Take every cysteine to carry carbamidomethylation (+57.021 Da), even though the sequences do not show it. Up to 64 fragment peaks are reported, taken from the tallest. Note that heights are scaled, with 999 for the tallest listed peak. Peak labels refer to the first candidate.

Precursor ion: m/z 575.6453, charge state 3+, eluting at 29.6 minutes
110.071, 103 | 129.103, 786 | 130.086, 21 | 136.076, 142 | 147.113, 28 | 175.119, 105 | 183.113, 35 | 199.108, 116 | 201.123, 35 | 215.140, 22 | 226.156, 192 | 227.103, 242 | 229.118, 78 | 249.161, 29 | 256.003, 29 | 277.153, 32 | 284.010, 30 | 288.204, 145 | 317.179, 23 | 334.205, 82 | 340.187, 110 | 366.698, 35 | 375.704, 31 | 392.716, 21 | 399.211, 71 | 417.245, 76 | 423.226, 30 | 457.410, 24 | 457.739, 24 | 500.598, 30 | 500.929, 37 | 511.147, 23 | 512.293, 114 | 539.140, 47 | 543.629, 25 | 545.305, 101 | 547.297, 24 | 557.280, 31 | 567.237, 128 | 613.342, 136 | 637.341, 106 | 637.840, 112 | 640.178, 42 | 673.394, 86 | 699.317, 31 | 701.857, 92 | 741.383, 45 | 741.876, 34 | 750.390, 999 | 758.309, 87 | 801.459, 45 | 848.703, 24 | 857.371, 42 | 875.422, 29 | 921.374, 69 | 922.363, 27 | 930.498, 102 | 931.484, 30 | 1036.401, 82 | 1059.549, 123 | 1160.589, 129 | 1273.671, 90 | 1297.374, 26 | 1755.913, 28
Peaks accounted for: y1 +R at 175.119, y2 +I at 288.204, y3 +E at 417.245, y4 +Q at 545.305, y5 +K at 673.394, y6 +Q at 801.459, y7 +E at 930.498, y8 +E at 1059.549, y9 +T at 1160.589, y10 +L at 1273.671, y10^2 at 637.341, y11^2 +E at 701.857, y12^2 +P at 750.390, y12^3 at 500.598, b2 +PK at 226.156, y6-17^2 at 392.716, y12-18^2 at 741.383, y12-17^2 at 741.876, internal PE-28 at 199.108, internal LT at 215.140, internal PE at 227.103, internal PEL at 340.187, internal PELTEE at 699.317, y12^3 13C at 500.929, y10^2 13C at 637.840
First choice: PKPELTEEQKQEIR (high, 99%)
Modifications: none; Elemental formula: C74H125N21O26; Error: +2.1 ppm; Explained intensity: 54%; Cleavages seen: 12 of 13; Species: Homo sapiens

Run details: The sample derives from Homo sapiens. The experiment used HCD for fragmentation.